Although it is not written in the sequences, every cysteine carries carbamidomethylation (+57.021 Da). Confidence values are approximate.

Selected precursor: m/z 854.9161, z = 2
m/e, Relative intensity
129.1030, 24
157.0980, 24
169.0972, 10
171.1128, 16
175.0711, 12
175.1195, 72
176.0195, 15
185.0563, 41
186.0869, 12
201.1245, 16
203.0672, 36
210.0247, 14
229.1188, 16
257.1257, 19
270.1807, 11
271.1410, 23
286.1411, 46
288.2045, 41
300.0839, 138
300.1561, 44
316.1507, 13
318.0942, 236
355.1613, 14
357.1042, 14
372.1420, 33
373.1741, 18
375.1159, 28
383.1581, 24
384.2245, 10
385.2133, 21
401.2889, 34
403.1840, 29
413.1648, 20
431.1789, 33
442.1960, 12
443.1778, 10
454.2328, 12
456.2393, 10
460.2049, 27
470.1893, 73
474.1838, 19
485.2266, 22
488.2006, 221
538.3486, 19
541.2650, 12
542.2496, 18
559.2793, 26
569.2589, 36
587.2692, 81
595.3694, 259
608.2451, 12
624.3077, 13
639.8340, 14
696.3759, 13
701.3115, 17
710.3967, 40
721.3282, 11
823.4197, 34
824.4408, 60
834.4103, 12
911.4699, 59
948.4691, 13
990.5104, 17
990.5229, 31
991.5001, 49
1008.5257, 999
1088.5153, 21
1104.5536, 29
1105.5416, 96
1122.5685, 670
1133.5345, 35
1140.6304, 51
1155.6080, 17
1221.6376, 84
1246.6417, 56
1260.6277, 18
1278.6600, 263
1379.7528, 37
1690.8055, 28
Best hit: DSDLGVNPSNDGHIIR
How sure: almost certain, 99%
Calculated mass: 1707.8176 Da
Precursor error: +0.0 ppm
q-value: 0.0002
Measured neutral mass: 1707.818 Da
Order not fixed by the main ion series: D1-S2
Fragment matches:
m/z 129.1030: internal GV-CO
m/z 157.0980: internal GV
m/z 171.1128: internal LG
m/z 175.0711: a(2)
m/z 175.1195: y(1)
m/z 185.0563: b(2)-H2O
m/z 201.1245: internal DL-CO
m/z 203.0672: b(2)
m/z 229.1188: internal DL
m/z 270.1807: internal LGV
m/z 271.1410: internal GVN
m/z 286.1411: internal DLG
m/z 288.2045: y(2)
m/z 300.0839: b(3)-H2O
m/z 316.1507: internal SDL
m/z 318.0942: b(3)
m/z 373.1741: internal SDLG
m/z 384.2245: internal LGVN
m/z 401.2889: y(3)
m/z 403.1840: a(4)
m/z 413.1648: b(4)-H2O
m/z 431.1789: b(4)
m/z 456.2393: y(8)++
m/z 460.2049: a(5)
m/z 470.1893: b(5)-H2O
m/z 488.2006: b(5)
m/z 538.3486: y(4)
m/z 569.2589: b(6)-H2O
m/z 587.2692: b(6)
m/z 595.3694: y(5)
m/z 608.2451: internal PSNDGH
m/z 639.8340: y(12)++
m/z 696.3759: y(13)++
m/z 701.3115: b(7)
m/z 710.3967: y(6)
m/z 824.4408: y(7)
m/z 911.4699: y(8)
m/z 990.5104: y(9)-H2O
m/z 991.5001: y(9)-NH3
m/z 1008.5257: y(9)
m/z 1104.5536: y(10)-H2O
m/z 1105.5416: y(10)-NH3
m/z 1122.5685: y(10)
m/z 1221.6376: y(11)
m/z 1278.6600: y(12)

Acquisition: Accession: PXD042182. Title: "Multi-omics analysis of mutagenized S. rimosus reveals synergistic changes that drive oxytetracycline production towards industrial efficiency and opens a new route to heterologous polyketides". Derived from Streptomyces rimosus subsp. rimosus. Sample details: material: cells. enzyme=trypsin. The measurements were made on Q Exactive HF. The peak lists were processed by MaxQuant, which moves fragments of known charge to their 1+ m/z.